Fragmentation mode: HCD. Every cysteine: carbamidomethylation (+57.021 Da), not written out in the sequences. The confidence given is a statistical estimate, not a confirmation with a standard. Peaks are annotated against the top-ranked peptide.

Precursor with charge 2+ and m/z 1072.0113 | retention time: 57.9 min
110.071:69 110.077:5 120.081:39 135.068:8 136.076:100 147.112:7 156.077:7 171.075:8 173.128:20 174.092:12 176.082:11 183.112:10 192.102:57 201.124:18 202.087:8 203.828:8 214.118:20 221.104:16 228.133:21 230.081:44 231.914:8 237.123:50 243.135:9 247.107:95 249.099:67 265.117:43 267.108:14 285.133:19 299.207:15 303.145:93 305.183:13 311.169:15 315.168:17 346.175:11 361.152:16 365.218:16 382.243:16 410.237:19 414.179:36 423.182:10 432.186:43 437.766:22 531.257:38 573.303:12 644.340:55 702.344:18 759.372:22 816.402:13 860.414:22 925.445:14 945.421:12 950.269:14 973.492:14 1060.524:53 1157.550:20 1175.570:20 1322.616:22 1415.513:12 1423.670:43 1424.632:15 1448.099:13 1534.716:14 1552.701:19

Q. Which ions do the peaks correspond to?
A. 303.145 -> y2 +HF, 432.186 -> y3 +E, 531.257 -> y4 +V, 644.340 -> y5 +L, 759.372 -> y6 +D, 860.414 -> y7 +T, 973.492 -> y8 +L, 1060.524 -> y9 +S, 1175.570 -> y10 +D, 1322.616 -> y11 +F, 1423.670 -> y12 +T, 1552.701 -> y13 +E, 265.117 -> b2 +YT, 285.133 -> y2-H2O, 414.179 -> y3-H2O, 1157.550 -> y10-H2O, 1534.716 -> y13-H2O, 247.107 -> b2-H2O, 346.175 -> b3-H2O, 573.303 -> b6-H2O, 702.344 -> b7-H2O, 237.123 -> a2, 173.128 -> int(TV-CO), 183.112 -> int(TV-H2O), 201.124 -> int(TV), 214.118 -> int(VGG), 228.133 -> int(GGL), 243.135 -> int(LE), 249.099 -> int(EH-H2O), 267.108 -> int(EH), 315.168 -> int(TVGG), 110.071 -> imm(H), 120.081 -> imm(F), 136.076 -> imm(Y)

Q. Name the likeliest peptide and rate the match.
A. YTVGGLETFDSLTDLVEHF
Certainty: firm, 99%
Other possibilities: none close